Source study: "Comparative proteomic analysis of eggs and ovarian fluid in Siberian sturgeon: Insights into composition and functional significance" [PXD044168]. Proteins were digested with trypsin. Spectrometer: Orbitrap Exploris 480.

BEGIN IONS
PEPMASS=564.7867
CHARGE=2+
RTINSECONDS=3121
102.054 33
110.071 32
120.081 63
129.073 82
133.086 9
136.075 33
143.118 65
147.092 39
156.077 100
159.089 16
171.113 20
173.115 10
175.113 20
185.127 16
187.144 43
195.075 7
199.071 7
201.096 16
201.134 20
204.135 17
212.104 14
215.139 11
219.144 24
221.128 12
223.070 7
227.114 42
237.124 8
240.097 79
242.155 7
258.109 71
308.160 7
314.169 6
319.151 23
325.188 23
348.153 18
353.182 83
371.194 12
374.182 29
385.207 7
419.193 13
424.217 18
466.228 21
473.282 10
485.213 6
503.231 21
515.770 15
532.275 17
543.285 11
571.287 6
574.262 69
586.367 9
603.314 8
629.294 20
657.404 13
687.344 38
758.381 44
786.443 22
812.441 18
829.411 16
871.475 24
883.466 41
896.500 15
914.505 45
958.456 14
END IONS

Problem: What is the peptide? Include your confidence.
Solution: EQLAIAEFAH
Posterior probability: 0.99

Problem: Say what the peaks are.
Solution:
102.054	a1+
110.071	H immonium
120.081	F immonium
156.077	y1+
185.127	internal-LA
227.114	y2+
240.097	b2-H2O+
258.109	b2+
314.169	internal-IAE
348.153	internal-AEF
353.182	b3-H2O+
371.194	b3+
374.182	y3+
385.207	internal-AIAE
419.193	internal-AEFA
424.217	b4-H2O+
485.213	y4-H2O+
503.231	y4+
574.262	y5+
687.344	y6+
758.381	y7+
871.475	y8+

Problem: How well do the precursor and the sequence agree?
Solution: Computed m/z 564.7878, giving -2.0 ppm error.

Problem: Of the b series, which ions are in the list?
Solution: b2 and b3.

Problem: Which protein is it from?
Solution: T-complex protein 1 subunit alpha (EOD39_16343, A0A444V642, Acipenser ruthenus), residues 381 to 390 (not unique: other genes encoding it, 2).

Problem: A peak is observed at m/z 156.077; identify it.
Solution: m/z 156.077 is y1+: the last residue (H), charge 1+.